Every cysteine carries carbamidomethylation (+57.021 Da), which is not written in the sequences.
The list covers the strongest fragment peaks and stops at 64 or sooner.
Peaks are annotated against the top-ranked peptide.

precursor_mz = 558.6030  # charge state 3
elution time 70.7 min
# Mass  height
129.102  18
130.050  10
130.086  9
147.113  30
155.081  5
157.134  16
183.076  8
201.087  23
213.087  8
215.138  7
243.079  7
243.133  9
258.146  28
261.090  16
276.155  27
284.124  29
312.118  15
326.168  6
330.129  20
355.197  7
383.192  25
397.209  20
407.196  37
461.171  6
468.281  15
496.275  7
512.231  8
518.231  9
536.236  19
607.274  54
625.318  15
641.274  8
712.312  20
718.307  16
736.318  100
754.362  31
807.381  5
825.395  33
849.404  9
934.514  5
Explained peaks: y1 = 147.113, y2 = 276.155, y3 = 407.196, y4 = 536.236, y5 = 607.274, y6 = 736.318, y7 = 849.404, b3 = 326.168, b4 = 397.209, b5 = 496.275, b6 = 625.318, b7 = 754.362, b8 = 825.395, y1-H2O = 129.102, y1-NH3 = 130.086, y2-H2O = 258.146, y4-H2O = 518.231, y6-H2O = 718.307, b8-H2O = 807.381, a5 = 468.281, int EA-H2O = 183.076, int EA = 201.087, int PD = 213.087, int IE-CO = 215.138, int EM-H2O = 243.079, int IE = 243.133, int EM = 261.090, int PDA = 284.124, int EEA-H2O = 312.118, int EEA = 330.129, int PDAV = 383.192, int EAEM = 461.171, int PDAVE = 512.231, int PDAVEE = 641.274
Candidate sequences: {"LPDAVEEAIEAEMEK": "secure"}
Mods: none
Chemical formula: C71H116N16O28S
Monoisotopic mass: 1672.7866 Da
Precursor mass error: +0.4 ppm
Bond coverage: 12 of 14
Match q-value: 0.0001
Protein match: Phosphoglucosamine mutase (glmM, Q8X9L2)
Species: Escherichia coli
Measured neutral mass: 1672.787 Da
Order not fixed by the main ion series: L1-D3

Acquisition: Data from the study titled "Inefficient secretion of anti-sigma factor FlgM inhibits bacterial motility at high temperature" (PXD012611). Sampled organism(s): Escherichia coli. The study compares the proteome and transcriptome of Escherichia coli grown at 37°C and at febrile 42°C to explain why motility drops at high temperature. Proteomes were measured by data-independent acquisition, with a project-specific spectral library built from a pooled peptide sample split into high-pH fractions. Experimental condition: run type: fraction series; material: cells; pool: peptides of all growth temperatures (37°C and 42°C); extract: high pH reversed-phase peptide fraction. Proteins were cut into peptides with trypsin. MS used: Q Exactive.